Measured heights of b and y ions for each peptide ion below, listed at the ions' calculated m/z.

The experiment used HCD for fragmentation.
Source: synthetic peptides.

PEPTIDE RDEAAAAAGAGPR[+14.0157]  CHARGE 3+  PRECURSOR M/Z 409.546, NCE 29
172.108,2 "y3^2+"
189.135,6 "y1"
207.627,1 "y4^2+"
271.656,2 "y6^2+"
272.135,5 "b2"
286.187,7 "y2"
307.648,9 "b6^2+"
343.167,6 "b7^2+"
343.209,33 "y3"
378.685,1 "b8^2+"
401.178,5 "b3"
414.246,22 "y4"
471.267,100 "y5"
472.215,7 "b4"
542.305,46 "y6"
543.252,43 "b5"
613.342,14 "y7"
614.289,89 "b6"
684.379,4 "y8"
685.326,69 "b7"
756.363,4 "b8"
813.385,8 "b9"

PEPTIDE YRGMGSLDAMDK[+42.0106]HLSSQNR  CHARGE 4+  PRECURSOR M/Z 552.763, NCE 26
383.189,1 "b7^2+"
419.872,6 "y10^3+"
421.217,6 "y7^2+"
440.703,13 "b8^2+"
443.551,8 "y11^3+"
481.893,1 "y12^3+"
504.252,8 "y4"
506.270,15 "y8^2+"
508.234,4 "b4"
519.588,3 "y13^3+"
563.784,39 "y9^2+"
565.255,6 "b5"
591.284,13 "y5"
629.304,58 "y10^2+"
652.287,36 "b6"
664.822,59 "y11^2+"
704.369,11 "y6"
722.336,100 "y12^2+"
765.371,13 "b7"
778.878,8 "y13^2+"
841.427,7 "y7"
880.398,13 "b8"
951.435,5 "b9"

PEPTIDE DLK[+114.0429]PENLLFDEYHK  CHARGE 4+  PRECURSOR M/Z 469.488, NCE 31
147.113,13 "y1"
229.118,33 "b2"
236.132,18 "b3^2+"
284.172,27 "y2"
288.642,2 "y4^2+"
346.156,5 "y5^2+"
406.201,2 "b6^2+"
419.690,35 "y6^2+"
447.235,17 "y3"
468.898,18 "y11^3+"
471.256,50 "b3"
476.232,23 "y7^2+"
532.774,5 "y8^2+"
549.611,4 "y12^3+"
568.309,7 "b4"
576.278,26 "y4"
589.796,7 "y9^2+"
654.317,3 "y10^2+"
691.305,68 "y5"
697.352,13 "b5"
702.843,26 "y11^2+"
811.394,8 "b6"
838.373,100 "y6"
924.479,3 "b7"
951.457,32 "y7"
1064.541,4 "y8"
1178.584,9 "y9"

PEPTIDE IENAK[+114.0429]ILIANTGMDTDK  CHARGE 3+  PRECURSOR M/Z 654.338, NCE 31
147.113,26 "y1"
243.134,69 "b2"
357.177,19 "b3"
363.187,22 "y3"
392.222,16 "b6^2+"
428.214,28 "b4"
448.764,12 "b7^2+"
478.214,24 "y4"
609.255,12 "y5"
666.276,69 "y6"
670.352,18 "b5"
767.324,42 "y7"
783.436,52 "b6"
802.919,7 "y14^2+"
881.367,86 "y8"
896.520,54 "b7"
952.404,100 "y9"
1009.604,13 "b8"
1065.488,58 "y10"
1178.572,37 "y11"
1291.656,12 "y12"

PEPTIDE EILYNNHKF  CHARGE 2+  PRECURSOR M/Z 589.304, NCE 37
166.086,36 "y1"
243.134,100 "b2"
294.181,47 "y2"
411.698,29 "y6^2+"
431.240,49 "y3"
468.240,22 "y7^2+"
545.283,21 "y4"
659.326,62 "y5"
822.389,91 "y6"
935.473,71 "y7"

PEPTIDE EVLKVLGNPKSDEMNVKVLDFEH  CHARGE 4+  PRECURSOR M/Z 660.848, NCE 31
156.077,100 "y1"
229.118,31 "b2"
285.119,9 "y2"
342.202,6 "b3"
432.188,20 "y3"
444.235,13 "y7^2+"
470.297,4 "b4"
493.769,4 "y8^2+"
547.215,15 "y4"
550.790,2 "y9^2+"
569.366,9 "b5"
596.626,19 "y15^3+"
616.311,7 "y10^2+"
640.864,2 "b12^2+"
653.647,6 "y17^3+"
660.299,30 "y5"
680.832,6 "y11^2+"
682.450,7 "b6"
691.342,13 "y18^3+"
705.385,7 "b13^2+"
724.365,30 "y19^3+"
737.068,6 "b20^3+"
738.345,2 "y12^2+"
739.471,4 "b7"
759.367,43 "y6"
767.063,22 "y20^3+"
770.906,4 "b14^2+"
781.861,26 "y13^2+"
804.758,22 "y21^3+"
827.927,15 "b15^2+"
829.105,6 "b22^3+"
845.909,4 "y14^2+"
853.514,7 "b8"
877.461,9 "b16^2+"
887.462,17 "y7"
894.435,7 "y15^2+"
941.509,2 "b17^2+"
979.967,2 "y17^2+"
986.531,2 "y8"
1036.510,2 "y18^2+"
1086.044,2 "y19^2+"

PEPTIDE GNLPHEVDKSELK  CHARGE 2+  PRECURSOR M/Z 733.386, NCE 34
147.113,36 "y1"
172.072,67 "b2"
260.197,37 "y2"
285.156,17 "b3"
476.271,8 "y4"
519.267,5 "b5"
542.785,42 "y9^2+"
591.312,100 "y10^2+"
604.366,21 "y5"
647.854,9 "y11^2+"
648.310,11 "b6"
660.333,7 "b12^2+"
719.393,16 "y6"
747.378,11 "b7"
818.462,17 "y7"
862.405,11 "b8"
947.504,30 "y8"
990.500,7 "b9"
1084.563,21 "y9"
1181.616,47 "y10"
1206.575,13 "b11"

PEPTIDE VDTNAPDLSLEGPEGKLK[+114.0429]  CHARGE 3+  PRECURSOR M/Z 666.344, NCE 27
131.081,2 "y1^2+"
215.103,26 "b2"
261.156,35 "y1"
316.150,7 "b3"
374.240,9 "y2"
393.229,71 "y6^2+"
421.740,39 "y7^2+"
430.193,4 "b4"
486.261,9 "y8^2+"
501.230,31 "b5"
502.335,8 "y3"
559.356,33 "y4"
586.320,6 "y10^2+"
598.283,4 "b6"
700.375,6 "y12^2+"
748.901,100 "y13^2+"
784.420,25 "y14^2+"
785.452,77 "y6"
826.394,11 "b8"
841.441,14 "y15^2+"
842.473,91 "y7"
868.939,21 "b17^2+"
891.965,22 "y16^2+"
949.479,15 "y17^2+"
971.516,36 "y8"
1084.600,11 "y9"
1155.553,5 "b11"
1171.632,10 "y10"
1496.796,6 "y13"

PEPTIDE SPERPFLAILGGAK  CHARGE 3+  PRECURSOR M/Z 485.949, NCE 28
147.113,9 "y1"
185.092,11 "b2"
218.150,4 "y2"
223.142,7 "y5^2+"
235.622,3 "b4^2+"
275.171,7 "y3"
279.684,8 "y6^2+"
284.148,4 "b5^2+"
315.203,3 "y7^2+"
332.193,69 "y4"
357.682,17 "b6^2+"
371.745,2 "y8^2+"
414.224,39 "b7^2+"
445.277,100 "y5"
449.743,49 "b8^2+"
470.236,9 "b4"
493.805,2 "y10^2+"
506.285,11 "b9^2+"
558.361,54 "y6"
562.827,2 "b10^2+"
571.856,12 "y11^2+"
629.398,68 "y7"
636.377,71 "y12^2+"
684.904,39 "y13^2+"
714.357,34 "b6"
742.482,8 "y8"
827.441,18 "b7"
898.478,34 "b8"
986.603,2 "y10"
1011.562,10 "b9"

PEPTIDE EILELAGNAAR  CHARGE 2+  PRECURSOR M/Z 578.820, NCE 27
175.119,5 "y1"
243.134,87 "b2"
246.156,5 "y2"
280.151,1 "y6^2+"
317.193,4 "y3"
336.693,4 "y7^2+"
356.218,25 "b3"
401.214,1 "y8^2+"
431.236,7 "y4"
457.756,8 "y9^2+"
485.261,21 "b4"
488.258,75 "y5"
559.295,100 "y6"
598.345,5 "b5"
669.382,2 "b6"
672.379,75 "y7"
801.421,49 "y8"
914.505,43 "y9"